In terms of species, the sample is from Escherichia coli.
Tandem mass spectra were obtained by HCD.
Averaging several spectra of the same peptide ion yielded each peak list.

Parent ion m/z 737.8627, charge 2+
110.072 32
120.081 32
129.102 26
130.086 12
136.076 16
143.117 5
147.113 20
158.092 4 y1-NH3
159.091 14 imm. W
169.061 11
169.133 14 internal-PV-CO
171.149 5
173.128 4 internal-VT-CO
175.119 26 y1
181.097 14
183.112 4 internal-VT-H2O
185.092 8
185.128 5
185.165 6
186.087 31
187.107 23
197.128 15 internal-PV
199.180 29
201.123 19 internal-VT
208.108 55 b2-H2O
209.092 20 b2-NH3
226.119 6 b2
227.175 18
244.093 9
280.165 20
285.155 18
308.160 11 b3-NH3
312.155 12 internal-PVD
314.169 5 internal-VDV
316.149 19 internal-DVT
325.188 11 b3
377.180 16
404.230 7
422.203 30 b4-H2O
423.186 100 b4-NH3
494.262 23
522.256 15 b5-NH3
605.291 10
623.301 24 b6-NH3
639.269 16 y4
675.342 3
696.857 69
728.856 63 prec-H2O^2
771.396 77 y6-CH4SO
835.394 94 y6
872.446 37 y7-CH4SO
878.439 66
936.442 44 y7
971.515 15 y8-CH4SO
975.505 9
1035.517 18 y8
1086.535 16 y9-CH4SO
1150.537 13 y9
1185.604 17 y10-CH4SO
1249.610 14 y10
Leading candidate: QPVDVTPVWM[+15.9949]MR
Assignment confidence: 0.55
Also possible: QPVDVTPVWMM[+15.9949]R (0.40)
Same sequence; the site is what is uncertain.
Source protein: Uroporphyrinogen decarboxylase (hemE, P29680) | Position in protein: 16-27 | Taxon: Escherichia coli